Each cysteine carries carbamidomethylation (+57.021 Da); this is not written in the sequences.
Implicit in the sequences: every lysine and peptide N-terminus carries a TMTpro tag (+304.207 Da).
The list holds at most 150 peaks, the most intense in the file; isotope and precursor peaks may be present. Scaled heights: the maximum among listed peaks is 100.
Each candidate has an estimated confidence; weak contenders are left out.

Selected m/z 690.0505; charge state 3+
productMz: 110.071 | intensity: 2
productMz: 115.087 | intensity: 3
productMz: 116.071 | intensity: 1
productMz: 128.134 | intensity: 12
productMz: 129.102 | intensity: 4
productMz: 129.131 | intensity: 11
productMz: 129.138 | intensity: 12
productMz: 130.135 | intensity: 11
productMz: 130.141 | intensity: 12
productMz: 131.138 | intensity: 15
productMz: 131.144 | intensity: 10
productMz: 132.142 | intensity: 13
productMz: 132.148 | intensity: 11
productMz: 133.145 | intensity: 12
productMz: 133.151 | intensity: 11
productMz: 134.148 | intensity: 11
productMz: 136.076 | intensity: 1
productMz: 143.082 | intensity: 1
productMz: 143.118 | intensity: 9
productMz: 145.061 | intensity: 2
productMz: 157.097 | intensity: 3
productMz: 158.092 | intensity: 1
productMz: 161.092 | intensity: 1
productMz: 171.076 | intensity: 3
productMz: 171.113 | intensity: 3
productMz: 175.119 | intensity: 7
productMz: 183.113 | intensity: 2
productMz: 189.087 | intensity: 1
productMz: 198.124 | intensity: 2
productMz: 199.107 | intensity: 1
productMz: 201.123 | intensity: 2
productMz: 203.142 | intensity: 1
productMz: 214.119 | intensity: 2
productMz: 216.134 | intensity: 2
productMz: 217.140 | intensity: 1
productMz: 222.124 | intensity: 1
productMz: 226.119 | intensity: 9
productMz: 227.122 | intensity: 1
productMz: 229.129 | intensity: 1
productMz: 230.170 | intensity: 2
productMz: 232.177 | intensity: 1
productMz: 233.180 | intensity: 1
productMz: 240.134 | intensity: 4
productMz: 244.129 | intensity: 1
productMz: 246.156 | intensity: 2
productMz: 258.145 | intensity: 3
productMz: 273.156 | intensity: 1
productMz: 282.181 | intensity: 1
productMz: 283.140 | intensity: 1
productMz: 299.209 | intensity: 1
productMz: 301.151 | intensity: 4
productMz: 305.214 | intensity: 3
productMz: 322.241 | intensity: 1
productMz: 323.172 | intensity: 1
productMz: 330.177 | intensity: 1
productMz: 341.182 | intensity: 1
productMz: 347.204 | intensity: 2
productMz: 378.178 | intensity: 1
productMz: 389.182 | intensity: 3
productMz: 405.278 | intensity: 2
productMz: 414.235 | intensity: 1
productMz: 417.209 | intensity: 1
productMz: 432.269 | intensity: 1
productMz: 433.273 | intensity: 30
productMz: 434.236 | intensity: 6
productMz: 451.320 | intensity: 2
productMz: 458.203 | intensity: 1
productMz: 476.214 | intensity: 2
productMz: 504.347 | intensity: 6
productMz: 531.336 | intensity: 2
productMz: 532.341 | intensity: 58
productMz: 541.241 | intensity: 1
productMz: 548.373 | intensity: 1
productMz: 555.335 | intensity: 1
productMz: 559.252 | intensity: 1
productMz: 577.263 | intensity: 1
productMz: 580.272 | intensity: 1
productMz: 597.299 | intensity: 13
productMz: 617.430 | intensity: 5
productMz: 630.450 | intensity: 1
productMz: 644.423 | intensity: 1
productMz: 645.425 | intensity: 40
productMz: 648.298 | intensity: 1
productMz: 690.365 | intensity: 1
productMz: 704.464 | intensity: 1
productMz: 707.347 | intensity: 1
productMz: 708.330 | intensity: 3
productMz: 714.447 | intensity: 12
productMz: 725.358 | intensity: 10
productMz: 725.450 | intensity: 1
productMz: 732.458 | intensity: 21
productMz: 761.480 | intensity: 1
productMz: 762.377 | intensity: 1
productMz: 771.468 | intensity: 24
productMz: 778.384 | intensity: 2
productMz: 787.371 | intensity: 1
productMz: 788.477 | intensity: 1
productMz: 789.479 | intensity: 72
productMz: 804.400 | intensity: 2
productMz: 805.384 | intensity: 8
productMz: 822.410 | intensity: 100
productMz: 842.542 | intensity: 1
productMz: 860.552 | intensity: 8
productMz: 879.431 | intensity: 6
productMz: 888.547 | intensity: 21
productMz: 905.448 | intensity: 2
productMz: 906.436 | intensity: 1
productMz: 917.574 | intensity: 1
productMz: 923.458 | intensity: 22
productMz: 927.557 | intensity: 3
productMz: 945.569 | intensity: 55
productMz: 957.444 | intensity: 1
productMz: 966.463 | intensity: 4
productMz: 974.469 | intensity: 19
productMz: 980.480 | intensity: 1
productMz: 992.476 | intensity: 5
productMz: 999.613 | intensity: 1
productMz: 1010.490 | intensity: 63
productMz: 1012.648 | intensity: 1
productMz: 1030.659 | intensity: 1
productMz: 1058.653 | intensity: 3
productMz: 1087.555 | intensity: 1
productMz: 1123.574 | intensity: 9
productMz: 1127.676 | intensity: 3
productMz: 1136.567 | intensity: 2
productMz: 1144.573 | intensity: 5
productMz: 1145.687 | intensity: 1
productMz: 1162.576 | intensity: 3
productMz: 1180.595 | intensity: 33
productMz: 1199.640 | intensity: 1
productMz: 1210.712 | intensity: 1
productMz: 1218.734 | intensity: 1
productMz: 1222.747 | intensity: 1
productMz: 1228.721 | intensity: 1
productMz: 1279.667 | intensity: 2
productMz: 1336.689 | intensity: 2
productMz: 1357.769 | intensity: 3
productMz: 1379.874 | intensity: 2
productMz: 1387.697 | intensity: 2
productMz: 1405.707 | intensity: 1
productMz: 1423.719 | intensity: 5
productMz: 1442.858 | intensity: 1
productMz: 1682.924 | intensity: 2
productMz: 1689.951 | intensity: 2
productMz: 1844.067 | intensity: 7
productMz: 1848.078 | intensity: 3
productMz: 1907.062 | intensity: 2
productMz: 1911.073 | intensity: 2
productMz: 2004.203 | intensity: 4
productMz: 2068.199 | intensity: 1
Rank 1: QVISGVGISTPQYSTAR (99%)
Mods: only the fixed ones
Chemical formula: C84[13C]7H151N23[15N]2O29
Mass error: +0.6 ppm
Cleavages seen: 16 of 16
Species: Rattus norvegicus
Order not fixed by the main ion series: none
Assignments: 175.12 y_1; 246.16 y_2; 347.20 y_3; 434.24 y_4; 597.30 y_5; 725.36 y_6; 822.41 y_7; 923.46 y_8; 1010.49 y_9; 1123.57 y_10; 1180.60 y_11; 1279.67 y_12; 1336.69 y_13; 1423.72 y_14; 433.27 b_1; 532.34 b_2; 645.43 b_3; 732.46 b_4; 789.48 b_5; 888.55 b_6; 945.57 b_7; 1058.65 b_8; 1145.69 b_9; 158.09 y_1-NH3; 229.13 y_2-NH3; 330.18 y_3-NH3; 417.21 y_4-NH3; 580.27 y_5-NH3; 707.35 y_6-H2O; 708.33 y_6-NH3; 804.40 y_7-H2O; 805.38 y_7-NH3; 905.45 y_8-H2O; 906.44 y_8-NH3; 992.48 y_9-H2O; 1162.58 y_11-H2O; 1405.71 y_14-H2O; 714.45 b_4-H2O; 771.47 b_5-H2O; 927.56 b_7-H2O; 1127.68 b_9-H2O; 1228.72 b_10-H2O; 405.28 a_1; 504.35 a_2; 617.43 a_3; 704.46 a_4; 761.48 a_5; 860.55 a_6; 917.57 a_7; 1030.66 a_8; 129.10 int GV-CO; 143.12 int GI-CO; 145.06 int SG; 157.10 int GV; 161.09 int ST-CO; 171.08 int ST-H2O; 171.11 int GI; 183.11 int IS-H2O; 189.09 int ST; 198.12 int PQ-CO; 199.11 int TP; 201.12 int IS; 214.12 int GVG; 226.12 int PQ; 240.13 int ISG-H2O; 244.13 int SGV; 258.15 int ISG; 301.15 int SGVG; 389.18 int PQY; 476.21 int PQYS; 577.26 int PQYST; 648.30 int PQYSTA; 136.08 imm(Y); 305.21 whole tag; 128.13 reporter; 129.13 reporter; 129.14 reporter; 130.14 reporter; 130.14 reporter; 131.14 reporter; 131.14 reporter; 132.14 reporter; 132.15 reporter; 133.15 reporter; 133.15 reporter; 134.15 reporter; 227.12 int PQ+i

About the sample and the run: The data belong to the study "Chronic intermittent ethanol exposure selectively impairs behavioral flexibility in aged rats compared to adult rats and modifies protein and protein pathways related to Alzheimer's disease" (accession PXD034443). Taxon: Rattus norvegicus. Cleavage enzyme: trypsin. Instrument | Q Exactive HF.